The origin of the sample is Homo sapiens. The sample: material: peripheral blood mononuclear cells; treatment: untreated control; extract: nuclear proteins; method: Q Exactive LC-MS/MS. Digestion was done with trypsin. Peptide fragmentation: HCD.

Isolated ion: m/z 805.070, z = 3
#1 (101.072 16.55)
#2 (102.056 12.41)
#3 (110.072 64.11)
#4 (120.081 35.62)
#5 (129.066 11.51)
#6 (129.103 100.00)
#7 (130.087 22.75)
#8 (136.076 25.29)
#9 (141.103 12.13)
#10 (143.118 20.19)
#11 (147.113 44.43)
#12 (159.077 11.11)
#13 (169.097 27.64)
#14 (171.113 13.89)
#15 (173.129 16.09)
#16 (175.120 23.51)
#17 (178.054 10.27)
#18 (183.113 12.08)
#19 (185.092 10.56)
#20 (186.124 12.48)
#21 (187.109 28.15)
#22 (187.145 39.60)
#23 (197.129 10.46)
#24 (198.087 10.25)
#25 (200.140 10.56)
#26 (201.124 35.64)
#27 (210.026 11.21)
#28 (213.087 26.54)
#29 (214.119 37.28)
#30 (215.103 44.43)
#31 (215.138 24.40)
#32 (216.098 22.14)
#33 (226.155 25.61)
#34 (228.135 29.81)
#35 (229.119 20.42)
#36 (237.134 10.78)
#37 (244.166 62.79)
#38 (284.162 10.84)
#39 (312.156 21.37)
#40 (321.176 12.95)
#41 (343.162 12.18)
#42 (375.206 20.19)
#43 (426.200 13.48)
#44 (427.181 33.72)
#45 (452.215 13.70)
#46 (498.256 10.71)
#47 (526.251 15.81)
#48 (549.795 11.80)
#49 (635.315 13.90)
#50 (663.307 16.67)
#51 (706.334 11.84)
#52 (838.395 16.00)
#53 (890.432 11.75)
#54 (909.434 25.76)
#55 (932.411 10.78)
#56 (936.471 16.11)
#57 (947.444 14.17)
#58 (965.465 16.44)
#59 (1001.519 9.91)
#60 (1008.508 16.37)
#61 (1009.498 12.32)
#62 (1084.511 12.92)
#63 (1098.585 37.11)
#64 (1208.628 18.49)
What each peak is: 147.113 y1, 244.166 y2, 375.206 y3, 1208.628 y10, 215.103 b2, 129.103 y1-H2O, 130.087 y1-NH3, 226.155 y2-H2O, 526.251 b5-NH3, 947.444 b17-NH3^2, 187.109 a2, 312.156 int. PDV, 343.162 int. DIN, 427.181 int. PDVD, 663.307 int. PDVDVH, 110.072 H immonium
ID: VDINTPDVDVHGPDWHLKMPK 90%
Modifications: none | Elemental formula: C108H165N29O32S | Monoisotopic mass: 2412.1896 Da | Explained intensity: 39% | Source protein: Neuroblast differentiation-associated protein AHNAK (AHNAK, Q09666) | Residues: 4762-4782 | Protein's organism: Homo sapiens | Residues the ladder does not order: V1-D2, I3-H11, G12-K18